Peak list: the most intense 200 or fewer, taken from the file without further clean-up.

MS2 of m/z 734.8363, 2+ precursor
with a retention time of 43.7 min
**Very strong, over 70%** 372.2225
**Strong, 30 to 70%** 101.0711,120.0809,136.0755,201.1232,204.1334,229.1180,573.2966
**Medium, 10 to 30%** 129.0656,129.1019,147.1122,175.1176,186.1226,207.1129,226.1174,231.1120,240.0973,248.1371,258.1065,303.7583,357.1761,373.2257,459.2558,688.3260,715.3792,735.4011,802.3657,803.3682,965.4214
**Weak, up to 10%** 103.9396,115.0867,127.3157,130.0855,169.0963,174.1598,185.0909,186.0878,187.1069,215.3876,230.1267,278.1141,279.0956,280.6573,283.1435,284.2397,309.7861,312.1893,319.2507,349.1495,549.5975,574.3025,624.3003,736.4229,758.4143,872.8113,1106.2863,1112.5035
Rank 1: VEQFYNDGGSPAGK
P(correct): 0.99
Other possibilities: nothing close
Mods: none | Calculated mass: 1467.6630 Da | Bonds covered: 10 of 13 | Order taken from the database: V1-E2, P11-A12
Fragment ions:
101.0711	imm. Q
120.0809	imm. F
129.0656	AG internal
129.1019	y1-H2O
130.0855	y1-NH3
136.0755	imm. Y
147.1122	y1
169.0963	PA internal
185.0909	SP internal
186.1226	y2-H2O
187.1069	y2-NH3
201.1232	a2
204.1334	y2
226.1174	PAG internal
229.1180	b2
240.0973	EQ-H2O internal
258.1065	EQ internal
278.1141	YN internal
357.1761	b3
372.2225	y4
373.2257	y4 M+1
459.2558	y5
573.2966	y7
574.3025	y7 M+1
688.3260	y8
802.3657	y9
803.3682	y9 M+1
965.4214	y10
1112.5035	y11

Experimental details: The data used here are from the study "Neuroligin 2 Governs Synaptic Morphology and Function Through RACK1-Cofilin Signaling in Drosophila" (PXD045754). The sample analysed here came from Drosophila melanogaster. The study asks how Drosophila Neuroligin 2 (DNlg2) controls F-actin assembly at the neuromuscular junction. Mass spectrometry was used to find DNlg2-interacting proteins. One experiment used GFP-Trap pull-down of EGFP-tagged DNlg2 against a GFP-only control. The other used GST pull-downs of the extracellular and intracellular DNlg2 fragments incubated with adult fly head lysate. Conditions of this sample: extract: affinity pull-down. Enzyme used for proteolysis: trypsin. Spectra were recorded on Q Exactive using HCD fragmentation.